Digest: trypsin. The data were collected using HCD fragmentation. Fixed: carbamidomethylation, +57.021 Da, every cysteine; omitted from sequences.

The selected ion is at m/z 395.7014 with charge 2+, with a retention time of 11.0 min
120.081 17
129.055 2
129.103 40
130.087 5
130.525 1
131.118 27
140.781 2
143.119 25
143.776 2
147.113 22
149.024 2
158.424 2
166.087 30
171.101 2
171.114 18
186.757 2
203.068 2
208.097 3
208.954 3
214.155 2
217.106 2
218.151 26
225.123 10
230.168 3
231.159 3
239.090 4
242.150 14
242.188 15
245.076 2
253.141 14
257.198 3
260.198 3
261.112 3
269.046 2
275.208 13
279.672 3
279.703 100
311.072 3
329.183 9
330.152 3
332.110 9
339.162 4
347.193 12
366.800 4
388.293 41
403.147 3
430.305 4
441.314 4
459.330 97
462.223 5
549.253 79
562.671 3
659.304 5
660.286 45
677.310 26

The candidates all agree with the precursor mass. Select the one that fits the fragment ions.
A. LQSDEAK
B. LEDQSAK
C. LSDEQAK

A

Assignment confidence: firm
Peak annotations:
- y1-H2O, 129.10
- y1-NH3, 130.09
- y1, 147.11
- a2, 214.16
- y2, 218.15
- b2-NH3, 225.12
- b2, 242.15
- b3, 329.18
- y6-H2O^2+, 330.15
- SDE internal, 332.11
- y6^2+, 339.16
- y3, 347.19
- SDEA internal, 403.15
- y4, 462.22
- y5, 549.25
- y6-H2O, 659.30
- y6-NH3, 660.29
- y6, 677.31